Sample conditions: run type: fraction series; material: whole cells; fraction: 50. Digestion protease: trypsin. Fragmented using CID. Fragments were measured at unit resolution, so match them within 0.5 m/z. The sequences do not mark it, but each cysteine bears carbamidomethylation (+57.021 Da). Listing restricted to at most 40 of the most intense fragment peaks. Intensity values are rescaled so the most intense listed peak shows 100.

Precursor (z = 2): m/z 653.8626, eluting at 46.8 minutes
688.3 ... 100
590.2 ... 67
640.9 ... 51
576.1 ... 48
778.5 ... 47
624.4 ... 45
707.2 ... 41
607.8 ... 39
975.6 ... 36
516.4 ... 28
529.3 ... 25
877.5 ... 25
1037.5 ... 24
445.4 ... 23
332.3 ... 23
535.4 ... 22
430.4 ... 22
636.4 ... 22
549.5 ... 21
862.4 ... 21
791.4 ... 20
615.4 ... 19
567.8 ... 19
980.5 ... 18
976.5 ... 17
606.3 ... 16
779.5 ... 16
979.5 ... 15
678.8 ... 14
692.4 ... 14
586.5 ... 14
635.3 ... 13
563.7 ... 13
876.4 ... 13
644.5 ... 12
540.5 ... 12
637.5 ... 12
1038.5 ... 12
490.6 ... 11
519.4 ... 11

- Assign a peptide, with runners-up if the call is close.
  GVICVYVAIGQK, confident

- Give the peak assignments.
  332.3 -> y3, 445.4 -> y4, 516.4 -> y5, 615.4 -> y6, 778.5 -> y7, 877.5 -> y8, 1037.5 -> y9, 519.4 -> y9^2, 576.1 -> y10^2, 430.4 -> b4, 529.3 -> b5, 692.4 -> b6, 791.4 -> b7, 862.4 -> b8, 975.6 -> b9, 779.5 -> y7 M+1, 976.5 -> b9 M+1, 1038.5 -> y9 M+1

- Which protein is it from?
  ATP synthase subunit alpha, chloroplastic (atpA, P26526), residues 191 to 202.

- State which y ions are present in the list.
  y3, y4, y5, y6, y7, y8, y9 and y10.